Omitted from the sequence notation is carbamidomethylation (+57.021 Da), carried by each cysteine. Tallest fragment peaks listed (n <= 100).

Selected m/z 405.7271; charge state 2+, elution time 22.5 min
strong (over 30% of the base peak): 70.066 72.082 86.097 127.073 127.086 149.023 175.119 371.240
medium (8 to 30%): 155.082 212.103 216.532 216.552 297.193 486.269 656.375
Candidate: GPGIDPVR (very high)
PTMs: none; Elemental formula: C35H59N11O11; Theoretical neutral mass: 809.4396 Da; Precursor mass error: +0.1 ppm; Matched intensity: 67%; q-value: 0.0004; Neutral mass: 809.440 Da; Order not fixed by the main ion series: G1-P2, P6-V7
Peak labels: Imm-P 70.066 | Imm-V 72.082 | Imm-L/I 86.097 | a2 127.086 | b2 155.082 | y1 175.119 | b3 212.103 | y3 371.240 | y4 486.269 | y6 656.375

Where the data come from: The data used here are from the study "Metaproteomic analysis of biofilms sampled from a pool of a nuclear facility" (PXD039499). Sample conditions: organism: biofilm bacterial community (Sphingomonas, Caulobacter, Acidovorax); material: biofilm scraped from pool wall; setting: storage pool for radioactive materials in a nuclear facility. Protease: trypsin. Acquisition instrument: Q Exactive HF.